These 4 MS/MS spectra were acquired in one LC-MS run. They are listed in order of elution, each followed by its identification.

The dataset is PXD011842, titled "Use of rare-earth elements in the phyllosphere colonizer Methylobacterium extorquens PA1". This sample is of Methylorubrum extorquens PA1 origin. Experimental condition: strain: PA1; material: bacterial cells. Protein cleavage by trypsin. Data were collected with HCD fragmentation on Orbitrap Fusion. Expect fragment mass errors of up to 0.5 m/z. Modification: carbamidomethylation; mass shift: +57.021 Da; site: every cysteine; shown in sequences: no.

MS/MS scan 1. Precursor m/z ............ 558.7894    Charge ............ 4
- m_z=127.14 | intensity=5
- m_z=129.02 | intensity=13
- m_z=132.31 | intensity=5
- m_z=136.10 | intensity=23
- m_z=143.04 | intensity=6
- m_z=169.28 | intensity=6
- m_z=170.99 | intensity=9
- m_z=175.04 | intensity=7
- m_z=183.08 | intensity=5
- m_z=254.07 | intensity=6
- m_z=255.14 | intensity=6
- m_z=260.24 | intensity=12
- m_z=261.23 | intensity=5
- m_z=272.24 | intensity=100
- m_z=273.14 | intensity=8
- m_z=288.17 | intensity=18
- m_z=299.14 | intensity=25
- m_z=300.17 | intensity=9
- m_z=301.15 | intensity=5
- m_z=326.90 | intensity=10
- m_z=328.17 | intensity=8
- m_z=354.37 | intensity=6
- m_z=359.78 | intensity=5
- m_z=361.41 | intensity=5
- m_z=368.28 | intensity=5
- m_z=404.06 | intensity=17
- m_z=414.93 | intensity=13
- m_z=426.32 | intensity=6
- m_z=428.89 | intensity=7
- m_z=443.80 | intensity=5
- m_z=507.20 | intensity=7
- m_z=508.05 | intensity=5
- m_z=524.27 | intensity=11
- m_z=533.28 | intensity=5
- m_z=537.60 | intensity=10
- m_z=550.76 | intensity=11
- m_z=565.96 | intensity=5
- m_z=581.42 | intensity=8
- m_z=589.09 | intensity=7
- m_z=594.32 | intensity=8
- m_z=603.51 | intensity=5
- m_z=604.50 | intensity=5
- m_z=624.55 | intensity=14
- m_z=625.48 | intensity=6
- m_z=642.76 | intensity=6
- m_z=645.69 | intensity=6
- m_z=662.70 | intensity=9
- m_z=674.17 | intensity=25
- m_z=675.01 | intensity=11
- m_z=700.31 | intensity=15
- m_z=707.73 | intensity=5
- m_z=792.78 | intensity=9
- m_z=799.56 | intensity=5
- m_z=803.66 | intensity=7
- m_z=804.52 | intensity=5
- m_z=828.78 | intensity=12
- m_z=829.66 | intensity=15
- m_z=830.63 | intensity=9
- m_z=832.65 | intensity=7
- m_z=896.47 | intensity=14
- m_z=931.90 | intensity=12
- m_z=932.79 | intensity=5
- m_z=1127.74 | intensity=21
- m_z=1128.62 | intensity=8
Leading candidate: VAKPQGGPVGGPISDREEADPR
Estimated probability: 99%
Close rivals: none in contention
Calculated mass: 2231.1295 Da
Precursor neutral mass: 2231.128 Da
Ions assigned:
- m_z=127.14 | intensity=5 | ann=none
- m_z=129.02 | intensity=13 | ann=none
- m_z=132.31 | intensity=5 | ann=none
- m_z=136.10 | intensity=23 | ann=none
- m_z=143.04 | intensity=6 | ann=a(2)
- m_z=169.28 | intensity=6 | ann=none
- m_z=170.99 | intensity=9 | ann=b(2)
- m_z=175.04 | intensity=7 | ann=y(1)
- m_z=183.08 | intensity=5 | ann=none
- m_z=254.07 | intensity=6 | ann=none
- m_z=255.14 | intensity=6 | ann=y(2)-NH3
- m_z=260.24 | intensity=12 | ann=none
- m_z=261.23 | intensity=5 | ann=none
- m_z=272.24 | intensity=100 | ann=y(2)
- m_z=273.14 | intensity=8 | ann=none
- m_z=288.17 | intensity=18 | ann=none
- m_z=299.14 | intensity=25 | ann=b(3)
- m_z=300.17 | intensity=9 | ann=none
- m_z=301.15 | intensity=5 | ann=none
- m_z=326.90 | intensity=10 | ann=none
- m_z=328.17 | intensity=8 | ann=none
- m_z=354.37 | intensity=6 | ann=none
- m_z=359.78 | intensity=5 | ann=none
- m_z=361.41 | intensity=5 | ann=none
- m_z=368.28 | intensity=5 | ann=none
- m_z=404.06 | intensity=17 | ann=none
- m_z=414.93 | intensity=13 | ann=none
- m_z=426.32 | intensity=6 | ann=none
- m_z=428.89 | intensity=7 | ann=none
- m_z=443.80 | intensity=5 | ann=none
- m_z=507.20 | intensity=7 | ann=b(5)-NH3
- m_z=508.05 | intensity=5 | ann=none
- m_z=524.27 | intensity=11 | ann=b(5)
- m_z=533.28 | intensity=5 | ann=none
- m_z=537.60 | intensity=10 | ann=none
- m_z=550.76 | intensity=11 | ann=none
- m_z=565.96 | intensity=5 | ann=none
- m_z=581.42 | intensity=8 | ann=b(6)
- m_z=589.09 | intensity=7 | ann=none
- m_z=594.32 | intensity=8 | ann=y(10)++
- m_z=603.51 | intensity=5 | ann=none
- m_z=604.50 | intensity=5 | ann=none
- m_z=624.55 | intensity=14 | ann=none
- m_z=625.48 | intensity=6 | ann=none
- m_z=642.76 | intensity=6 | ann=y(11)++
- m_z=645.69 | intensity=6 | ann=none
- m_z=662.70 | intensity=9 | ann=none
- m_z=674.17 | intensity=25 | ann=none
- m_z=675.01 | intensity=11 | ann=none
- m_z=700.31 | intensity=15 | ann=y(13)++
- m_z=707.73 | intensity=5 | ann=none
- m_z=792.78 | intensity=9 | ann=none
- m_z=799.56 | intensity=5 | ann=none
- m_z=803.66 | intensity=7 | ann=none
- m_z=804.52 | intensity=5 | ann=none
- m_z=828.78 | intensity=12 | ann=none
- m_z=829.66 | intensity=15 | ann=none
- m_z=830.63 | intensity=9 | ann=none
- m_z=832.65 | intensity=7 | ann=none
- m_z=896.47 | intensity=14 | ann=none
- m_z=931.90 | intensity=12 | ann=none
- m_z=932.79 | intensity=5 | ann=none
- m_z=1127.74 | intensity=21 | ann=none
- m_z=1128.62 | intensity=8 | ann=none

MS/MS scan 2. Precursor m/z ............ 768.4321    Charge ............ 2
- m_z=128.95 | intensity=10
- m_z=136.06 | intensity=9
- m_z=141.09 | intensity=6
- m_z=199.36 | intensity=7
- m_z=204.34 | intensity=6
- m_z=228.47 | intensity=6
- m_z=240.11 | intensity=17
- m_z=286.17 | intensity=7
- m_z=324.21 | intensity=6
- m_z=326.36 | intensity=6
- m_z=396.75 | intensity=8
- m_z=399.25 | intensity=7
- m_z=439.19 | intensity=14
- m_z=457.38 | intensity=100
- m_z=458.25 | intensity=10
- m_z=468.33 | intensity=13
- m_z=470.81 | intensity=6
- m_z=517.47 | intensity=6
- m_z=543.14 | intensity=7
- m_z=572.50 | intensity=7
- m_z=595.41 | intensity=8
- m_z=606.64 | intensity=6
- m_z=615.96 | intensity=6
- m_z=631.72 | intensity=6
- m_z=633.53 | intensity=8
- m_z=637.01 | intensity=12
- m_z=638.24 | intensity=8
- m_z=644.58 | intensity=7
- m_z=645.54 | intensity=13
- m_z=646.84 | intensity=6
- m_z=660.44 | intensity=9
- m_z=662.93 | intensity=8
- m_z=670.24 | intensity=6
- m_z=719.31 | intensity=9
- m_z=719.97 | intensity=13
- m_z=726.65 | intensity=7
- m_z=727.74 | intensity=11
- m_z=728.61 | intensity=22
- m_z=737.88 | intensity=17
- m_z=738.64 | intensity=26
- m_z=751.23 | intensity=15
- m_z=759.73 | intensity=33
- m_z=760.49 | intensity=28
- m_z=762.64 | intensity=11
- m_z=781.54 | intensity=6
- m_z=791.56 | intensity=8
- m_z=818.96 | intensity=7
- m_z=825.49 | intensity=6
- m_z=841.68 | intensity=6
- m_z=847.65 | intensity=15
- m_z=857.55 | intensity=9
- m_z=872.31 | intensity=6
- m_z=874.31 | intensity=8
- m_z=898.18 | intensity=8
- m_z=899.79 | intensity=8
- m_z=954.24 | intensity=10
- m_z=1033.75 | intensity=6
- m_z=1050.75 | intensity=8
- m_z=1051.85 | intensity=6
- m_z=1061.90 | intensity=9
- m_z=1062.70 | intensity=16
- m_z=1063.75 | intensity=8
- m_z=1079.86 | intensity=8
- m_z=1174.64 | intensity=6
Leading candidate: QKNNPLLVGDPGVGK
Estimated probability: 99%
Close rivals: none in contention
Calculated mass: 1534.8467 Da
Precursor neutral mass: 1534.850 Da
Ions assigned:
- m_z=128.95 | intensity=10 | ann=none
- m_z=136.06 | intensity=9 | ann=none
- m_z=141.09 | intensity=6 | ann=none
- m_z=199.36 | intensity=7 | ann=none
- m_z=204.34 | intensity=6 | ann=y(2)
- m_z=228.47 | intensity=6 | ann=none
- m_z=240.11 | intensity=17 | ann=b(2)-NH3
- m_z=286.17 | intensity=7 | ann=y(3)-NH3
- m_z=324.21 | intensity=6 | ann=none
- m_z=326.36 | intensity=6 | ann=none
- m_z=396.75 | intensity=8 | ann=none
- m_z=399.25 | intensity=7 | ann=none
- m_z=439.19 | intensity=14 | ann=y(5)-H2O
- m_z=457.38 | intensity=100 | ann=y(5)
- m_z=458.25 | intensity=10 | ann=y(5) 13C
- m_z=468.33 | intensity=13 | ann=b(4)-NH3
- m_z=470.81 | intensity=6 | ann=none
- m_z=517.47 | intensity=6 | ann=none
- m_z=543.14 | intensity=7 | ann=none
- m_z=572.50 | intensity=7 | ann=y(6)
- m_z=595.41 | intensity=8 | ann=none
- m_z=606.64 | intensity=6 | ann=none
- m_z=615.96 | intensity=6 | ann=none
- m_z=631.72 | intensity=6 | ann=none
- m_z=633.53 | intensity=8 | ann=none
- m_z=637.01 | intensity=12 | ann=none
- m_z=638.24 | intensity=8 | ann=none
- m_z=644.58 | intensity=7 | ann=none
- m_z=645.54 | intensity=13 | ann=none
- m_z=646.84 | intensity=6 | ann=none
- m_z=660.44 | intensity=9 | ann=none
- m_z=662.93 | intensity=8 | ann=none
- m_z=670.24 | intensity=6 | ann=none
- m_z=719.31 | intensity=9 | ann=none
- m_z=719.97 | intensity=13 | ann=none
- m_z=726.65 | intensity=7 | ann=none
- m_z=727.74 | intensity=11 | ann=none
- m_z=728.61 | intensity=22 | ann=y(8)
- m_z=737.88 | intensity=17 | ann=none
- m_z=738.64 | intensity=26 | ann=none
- m_z=751.23 | intensity=15 | ann=none
- m_z=759.73 | intensity=33 | ann=parent-H2O++
- m_z=760.49 | intensity=28 | ann=none
- m_z=762.64 | intensity=11 | ann=none
- m_z=781.54 | intensity=6 | ann=none
- m_z=791.56 | intensity=8 | ann=b(7)-NH3
- m_z=818.96 | intensity=7 | ann=none
- m_z=825.49 | intensity=6 | ann=none
- m_z=841.68 | intensity=6 | ann=y(9)
- m_z=847.65 | intensity=15 | ann=none
- m_z=857.55 | intensity=9 | ann=none
- m_z=872.31 | intensity=6 | ann=none
- m_z=874.31 | intensity=8 | ann=none
- m_z=898.18 | intensity=8 | ann=none
- m_z=899.79 | intensity=8 | ann=none
- m_z=954.24 | intensity=10 | ann=none
- m_z=1033.75 | intensity=6 | ann=y(11)-H2O
- m_z=1050.75 | intensity=8 | ann=none
- m_z=1051.85 | intensity=6 | ann=none
- m_z=1061.90 | intensity=9 | ann=none
- m_z=1062.70 | intensity=16 | ann=b(10)-NH3
- m_z=1063.75 | intensity=8 | ann=b(10)-NH3 13C
- m_z=1079.86 | intensity=8 | ann=none
- m_z=1174.64 | intensity=6 | ann=none

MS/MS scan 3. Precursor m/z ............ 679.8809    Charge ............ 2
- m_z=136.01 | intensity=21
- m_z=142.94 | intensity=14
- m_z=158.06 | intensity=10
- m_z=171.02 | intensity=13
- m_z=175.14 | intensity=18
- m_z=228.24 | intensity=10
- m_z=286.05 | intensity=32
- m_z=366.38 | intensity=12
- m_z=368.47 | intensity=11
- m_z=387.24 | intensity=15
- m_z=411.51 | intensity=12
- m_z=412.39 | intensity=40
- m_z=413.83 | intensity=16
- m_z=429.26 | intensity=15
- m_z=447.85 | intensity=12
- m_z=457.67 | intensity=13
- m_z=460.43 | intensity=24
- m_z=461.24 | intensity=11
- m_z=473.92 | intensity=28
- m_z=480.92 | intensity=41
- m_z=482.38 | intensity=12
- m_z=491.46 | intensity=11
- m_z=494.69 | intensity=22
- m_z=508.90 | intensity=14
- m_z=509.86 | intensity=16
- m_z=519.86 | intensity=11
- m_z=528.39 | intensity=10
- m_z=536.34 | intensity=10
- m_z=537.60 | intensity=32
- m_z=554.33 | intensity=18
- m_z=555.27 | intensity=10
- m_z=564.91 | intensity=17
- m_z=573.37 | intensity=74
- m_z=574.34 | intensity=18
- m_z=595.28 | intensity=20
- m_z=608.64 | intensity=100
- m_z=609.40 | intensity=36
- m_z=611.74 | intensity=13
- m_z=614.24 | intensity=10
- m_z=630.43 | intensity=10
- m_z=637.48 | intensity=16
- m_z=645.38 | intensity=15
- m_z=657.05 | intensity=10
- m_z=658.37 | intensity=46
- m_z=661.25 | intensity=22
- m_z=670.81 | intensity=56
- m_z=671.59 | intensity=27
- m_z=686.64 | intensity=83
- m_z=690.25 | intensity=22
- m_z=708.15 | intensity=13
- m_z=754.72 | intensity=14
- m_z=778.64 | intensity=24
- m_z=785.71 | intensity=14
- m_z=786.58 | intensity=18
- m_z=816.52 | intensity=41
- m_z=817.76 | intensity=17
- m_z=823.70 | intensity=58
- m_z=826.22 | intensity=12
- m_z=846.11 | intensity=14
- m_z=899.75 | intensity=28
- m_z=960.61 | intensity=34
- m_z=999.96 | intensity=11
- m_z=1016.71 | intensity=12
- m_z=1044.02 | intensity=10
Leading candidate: VADIHHLIPTSR
Estimated probability: 99%
Close rivals: none in contention
Calculated mass: 1357.7466 Da
Precursor neutral mass: 1357.747 Da
Ions assigned:
- m_z=136.01 | intensity=21 | ann=none
- m_z=142.94 | intensity=14 | ann=none
- m_z=158.06 | intensity=10 | ann=none
- m_z=171.02 | intensity=13 | ann=none
- m_z=175.14 | intensity=18 | ann=y(1)
- m_z=228.24 | intensity=10 | ann=none
- m_z=286.05 | intensity=32 | ann=b(3)
- m_z=366.38 | intensity=12 | ann=none
- m_z=368.47 | intensity=11 | ann=none
- m_z=387.24 | intensity=15 | ann=none
- m_z=411.51 | intensity=12 | ann=none
- m_z=412.39 | intensity=40 | ann=y(7)++
- m_z=413.83 | intensity=16 | ann=none
- m_z=429.26 | intensity=15 | ann=none
- m_z=447.85 | intensity=12 | ann=none
- m_z=457.67 | intensity=13 | ann=none
- m_z=460.43 | intensity=24 | ann=y(4)
- m_z=461.24 | intensity=11 | ann=none
- m_z=473.92 | intensity=28 | ann=none
- m_z=480.92 | intensity=41 | ann=y(8)++
- m_z=482.38 | intensity=12 | ann=none
- m_z=491.46 | intensity=11 | ann=none
- m_z=494.69 | intensity=22 | ann=none
- m_z=508.90 | intensity=14 | ann=none
- m_z=509.86 | intensity=16 | ann=none
- m_z=519.86 | intensity=11 | ann=none
- m_z=528.39 | intensity=10 | ann=none
- m_z=536.34 | intensity=10 | ann=b(5)
- m_z=537.60 | intensity=32 | ann=y(9)++
- m_z=554.33 | intensity=18 | ann=none
- m_z=555.27 | intensity=10 | ann=none
- m_z=564.91 | intensity=17 | ann=none
- m_z=573.37 | intensity=74 | ann=y(5)
- m_z=574.34 | intensity=18 | ann=y(5) 13C
- m_z=595.28 | intensity=20 | ann=none
- m_z=608.64 | intensity=100 | ann=none
- m_z=609.40 | intensity=36 | ann=none
- m_z=611.74 | intensity=13 | ann=none
- m_z=614.24 | intensity=10 | ann=none
- m_z=630.43 | intensity=10 | ann=y(11)++
- m_z=637.48 | intensity=16 | ann=none
- m_z=645.38 | intensity=15 | ann=none
- m_z=657.05 | intensity=10 | ann=none
- m_z=658.37 | intensity=46 | ann=none
- m_z=661.25 | intensity=22 | ann=none
- m_z=670.81 | intensity=56 | ann=parent-H2O++
- m_z=671.59 | intensity=27 | ann=none
- m_z=686.64 | intensity=83 | ann=y(6)
- m_z=690.25 | intensity=22 | ann=none
- m_z=708.15 | intensity=13 | ann=none
- m_z=754.72 | intensity=14 | ann=none
- m_z=778.64 | intensity=24 | ann=none
- m_z=785.71 | intensity=14 | ann=none
- m_z=786.58 | intensity=18 | ann=b(7)
- m_z=816.52 | intensity=41 | ann=none
- m_z=817.76 | intensity=17 | ann=none
- m_z=823.70 | intensity=58 | ann=y(7)
- m_z=826.22 | intensity=12 | ann=none
- m_z=846.11 | intensity=14 | ann=none
- m_z=899.75 | intensity=28 | ann=b(8)
- m_z=960.61 | intensity=34 | ann=y(8)
- m_z=999.96 | intensity=11 | ann=none
- m_z=1016.71 | intensity=12 | ann=none
- m_z=1044.02 | intensity=10 | ann=none

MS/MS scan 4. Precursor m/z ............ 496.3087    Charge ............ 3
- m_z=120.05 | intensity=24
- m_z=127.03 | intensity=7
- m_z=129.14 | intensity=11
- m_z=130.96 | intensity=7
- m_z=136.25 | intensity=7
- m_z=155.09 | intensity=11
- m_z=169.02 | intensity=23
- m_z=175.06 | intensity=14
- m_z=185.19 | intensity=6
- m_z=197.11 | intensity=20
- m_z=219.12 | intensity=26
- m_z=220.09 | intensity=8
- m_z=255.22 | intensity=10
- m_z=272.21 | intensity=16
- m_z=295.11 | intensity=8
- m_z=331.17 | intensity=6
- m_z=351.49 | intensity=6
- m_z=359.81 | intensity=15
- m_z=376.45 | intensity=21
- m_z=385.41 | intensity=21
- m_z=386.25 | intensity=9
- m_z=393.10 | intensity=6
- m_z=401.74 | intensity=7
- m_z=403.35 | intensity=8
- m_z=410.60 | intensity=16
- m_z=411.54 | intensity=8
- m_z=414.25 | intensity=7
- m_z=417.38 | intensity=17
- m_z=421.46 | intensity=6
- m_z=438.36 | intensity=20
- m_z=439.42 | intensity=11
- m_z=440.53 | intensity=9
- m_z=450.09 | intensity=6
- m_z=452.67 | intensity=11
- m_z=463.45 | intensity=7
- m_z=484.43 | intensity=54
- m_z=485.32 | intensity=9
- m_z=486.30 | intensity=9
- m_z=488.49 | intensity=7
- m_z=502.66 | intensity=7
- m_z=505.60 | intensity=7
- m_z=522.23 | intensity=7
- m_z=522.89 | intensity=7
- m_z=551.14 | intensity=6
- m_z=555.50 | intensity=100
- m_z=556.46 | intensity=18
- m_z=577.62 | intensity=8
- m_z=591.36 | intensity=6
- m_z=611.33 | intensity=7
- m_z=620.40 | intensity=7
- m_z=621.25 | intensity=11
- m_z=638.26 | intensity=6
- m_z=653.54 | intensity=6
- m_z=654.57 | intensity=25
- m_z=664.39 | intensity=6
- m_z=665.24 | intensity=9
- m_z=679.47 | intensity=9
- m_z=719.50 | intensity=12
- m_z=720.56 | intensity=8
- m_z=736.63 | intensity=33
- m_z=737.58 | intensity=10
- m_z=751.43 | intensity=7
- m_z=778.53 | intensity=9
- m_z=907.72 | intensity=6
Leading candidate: KPVLPGSGPVAVLPR
Estimated probability: 99%
Close rivals: none in contention
Calculated mass: 1485.9031 Da
Precursor neutral mass: 1485.904 Da
Ions assigned:
- m_z=120.05 | intensity=24 | ann=none
- m_z=127.03 | intensity=7 | ann=none
- m_z=129.14 | intensity=11 | ann=none
- m_z=130.96 | intensity=7 | ann=none
- m_z=136.25 | intensity=7 | ann=none
- m_z=155.09 | intensity=11 | ann=none
- m_z=169.02 | intensity=23 | ann=none
- m_z=175.06 | intensity=14 | ann=y(1)
- m_z=185.19 | intensity=6 | ann=none
- m_z=197.11 | intensity=20 | ann=none
- m_z=219.12 | intensity=26 | ann=none
- m_z=220.09 | intensity=8 | ann=none
- m_z=255.22 | intensity=10 | ann=y(2)-NH3
- m_z=272.21 | intensity=16 | ann=y(2)
- m_z=295.11 | intensity=8 | ann=none
- m_z=331.17 | intensity=6 | ann=none
- m_z=351.49 | intensity=6 | ann=none
- m_z=359.81 | intensity=15 | ann=b(8)-H2O++
- m_z=376.45 | intensity=21 | ann=y(7)++
- m_z=385.41 | intensity=21 | ann=y(3)
- m_z=386.25 | intensity=9 | ann=none
- m_z=393.10 | intensity=6 | ann=none
- m_z=401.74 | intensity=7 | ann=none
- m_z=403.35 | intensity=8 | ann=none
- m_z=410.60 | intensity=16 | ann=none
- m_z=411.54 | intensity=8 | ann=none
- m_z=414.25 | intensity=7 | ann=none
- m_z=417.38 | intensity=17 | ann=b(9)++
- m_z=421.46 | intensity=6 | ann=b(4)-NH3
- m_z=438.36 | intensity=20 | ann=b(4)
- m_z=439.42 | intensity=11 | ann=none
- m_z=440.53 | intensity=9 | ann=none
- m_z=450.09 | intensity=6 | ann=none
- m_z=452.67 | intensity=11 | ann=none
- m_z=463.45 | intensity=7 | ann=none
- m_z=484.43 | intensity=54 | ann=y(4)
- m_z=485.32 | intensity=9 | ann=y(4) 13C
- m_z=486.30 | intensity=9 | ann=none
- m_z=488.49 | intensity=7 | ann=none
- m_z=502.66 | intensity=7 | ann=b(11)++
- m_z=505.60 | intensity=7 | ann=none
- m_z=522.23 | intensity=7 | ann=none
- m_z=522.89 | intensity=7 | ann=none
- m_z=551.14 | intensity=6 | ann=none
- m_z=555.50 | intensity=100 | ann=y(5)
- m_z=556.46 | intensity=18 | ann=y(5) 13C
- m_z=577.62 | intensity=8 | ann=none
- m_z=591.36 | intensity=6 | ann=none
- m_z=611.33 | intensity=7 | ann=none
- m_z=620.40 | intensity=7 | ann=none
- m_z=621.25 | intensity=11 | ann=none
- m_z=638.26 | intensity=6 | ann=none
- m_z=653.54 | intensity=6 | ann=none
- m_z=654.57 | intensity=25 | ann=y(6)
- m_z=664.39 | intensity=6 | ann=none
- m_z=665.24 | intensity=9 | ann=none
- m_z=679.47 | intensity=9 | ann=b(7)
- m_z=719.50 | intensity=12 | ann=none
- m_z=720.56 | intensity=8 | ann=none
- m_z=736.63 | intensity=33 | ann=b(8)
- m_z=737.58 | intensity=10 | ann=b(8) 13C
- m_z=751.43 | intensity=7 | ann=y(7)
- m_z=778.53 | intensity=9 | ann=none
- m_z=907.72 | intensity=6 | ann=none